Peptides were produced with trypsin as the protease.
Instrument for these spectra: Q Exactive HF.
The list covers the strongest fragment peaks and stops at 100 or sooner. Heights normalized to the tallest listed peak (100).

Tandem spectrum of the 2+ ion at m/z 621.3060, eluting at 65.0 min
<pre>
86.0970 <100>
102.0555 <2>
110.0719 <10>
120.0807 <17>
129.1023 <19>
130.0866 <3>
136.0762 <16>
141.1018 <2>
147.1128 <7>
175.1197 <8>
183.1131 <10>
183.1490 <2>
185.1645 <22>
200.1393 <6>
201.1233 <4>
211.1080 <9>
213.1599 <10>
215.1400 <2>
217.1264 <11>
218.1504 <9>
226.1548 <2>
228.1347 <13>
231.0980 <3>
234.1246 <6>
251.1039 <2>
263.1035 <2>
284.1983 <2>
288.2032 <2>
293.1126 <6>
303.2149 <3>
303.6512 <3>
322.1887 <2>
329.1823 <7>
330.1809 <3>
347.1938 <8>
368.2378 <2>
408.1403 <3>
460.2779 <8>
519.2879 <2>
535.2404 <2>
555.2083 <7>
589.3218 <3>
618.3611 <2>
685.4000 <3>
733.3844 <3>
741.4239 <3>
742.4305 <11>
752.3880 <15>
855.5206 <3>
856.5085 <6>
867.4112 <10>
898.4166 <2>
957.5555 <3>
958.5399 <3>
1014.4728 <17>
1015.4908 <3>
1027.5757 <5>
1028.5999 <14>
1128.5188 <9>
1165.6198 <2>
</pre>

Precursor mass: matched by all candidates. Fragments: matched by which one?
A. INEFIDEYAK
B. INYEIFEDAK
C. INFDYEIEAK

Candidate C.

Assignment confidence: high, 99%
Assigned peaks: 147.1128 -> y1, 218.1504 -> y2, 347.1938 -> y3, 460.2779 -> y4, 589.3218 -> y5, 752.3880 -> y6, 867.4112 -> y7, 1014.4728 -> y8, 1128.5188 -> y9, 228.1347 -> b2, 129.1023 -> y1-H2O, 130.0866 -> y1-NH3, 201.1233 -> y2-NH3, 329.1823 -> y3-H2O, 211.1080 -> b2-NH3, 200.1393 -> a2, 263.1035 -> int(FD), 293.1126 -> int(YE), 408.1403 -> int(DYE), 535.2404 -> int(YEIE), 555.2083 -> int(FDYE), 86.0970 -> immonium L/I, 102.0555 -> immonium E, 120.0807 -> immonium F, 136.0762 -> immonium Y